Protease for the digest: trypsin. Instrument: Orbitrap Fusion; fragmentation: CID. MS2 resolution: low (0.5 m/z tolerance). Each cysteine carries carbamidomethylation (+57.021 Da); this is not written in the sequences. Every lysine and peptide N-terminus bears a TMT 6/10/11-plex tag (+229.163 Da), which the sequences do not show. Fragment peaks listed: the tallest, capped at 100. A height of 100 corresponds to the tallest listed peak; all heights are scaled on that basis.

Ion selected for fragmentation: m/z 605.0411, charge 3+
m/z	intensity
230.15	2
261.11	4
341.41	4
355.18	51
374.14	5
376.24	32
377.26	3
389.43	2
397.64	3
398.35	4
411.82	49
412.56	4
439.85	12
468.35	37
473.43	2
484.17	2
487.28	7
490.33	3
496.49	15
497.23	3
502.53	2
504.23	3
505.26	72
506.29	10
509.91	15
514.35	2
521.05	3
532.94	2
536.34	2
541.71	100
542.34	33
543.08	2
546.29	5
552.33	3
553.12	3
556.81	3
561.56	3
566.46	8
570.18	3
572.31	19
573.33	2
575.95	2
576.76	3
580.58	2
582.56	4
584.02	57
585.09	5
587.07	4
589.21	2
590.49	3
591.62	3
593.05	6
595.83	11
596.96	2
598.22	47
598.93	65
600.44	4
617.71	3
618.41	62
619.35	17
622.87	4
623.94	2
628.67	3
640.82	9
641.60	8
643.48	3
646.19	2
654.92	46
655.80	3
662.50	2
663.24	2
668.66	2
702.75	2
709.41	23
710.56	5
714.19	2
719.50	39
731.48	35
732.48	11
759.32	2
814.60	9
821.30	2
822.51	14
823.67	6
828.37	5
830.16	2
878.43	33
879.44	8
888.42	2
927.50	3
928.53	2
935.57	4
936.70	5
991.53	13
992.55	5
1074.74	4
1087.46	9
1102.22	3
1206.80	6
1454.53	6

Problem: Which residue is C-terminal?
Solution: K, that is, lysine.

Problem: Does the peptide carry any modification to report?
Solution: Yes. Reportable: oxidation on M8.

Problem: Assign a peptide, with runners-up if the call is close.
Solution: ISAAHIIM[Oxidation]IIEK [0.99]

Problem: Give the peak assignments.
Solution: {"y1 +K": 376.24, "y2 +E": 505.26, "y3 +I": 618.41, "y4 +I": 731.48, "y5 +M[Oxidation]": 878.43, "y5++": 439.85, "y6 +I": 991.53, "y6++": 496.49, "b4": 572.31, "b5 +H": 709.41, "b5++": 355.18, "b6 +I": 822.51, "b6++": 411.82, "b7 +I": 935.57, "b7++": 468.35, "b8++ +M[Oxidation]": 541.71, "b9++ +I": 598.22, "b10++ +I": 654.92, "b11++ +E": 719.50, "y3-H2O": 600.44, "y1 isotope": 377.26, "y2 isotope": 506.29, "b4 isotope": 573.33, "y3 isotope": 619.35, "b5 isotope": 710.56, "y4 isotope": 732.48, "b6 isotope": 823.67, "y5 isotope": 879.44, "y6 isotope": 992.55}

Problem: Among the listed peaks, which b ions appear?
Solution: b4, b5, b6, b7, b8, b9, b10 and b11.

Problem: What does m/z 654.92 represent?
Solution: The signal at m/z 654.92 is annotated b10++: the first 10 residues (ISAAHIIMII), charge 2+.

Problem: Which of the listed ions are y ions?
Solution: y1, y2, y3, y4, y5 and y6.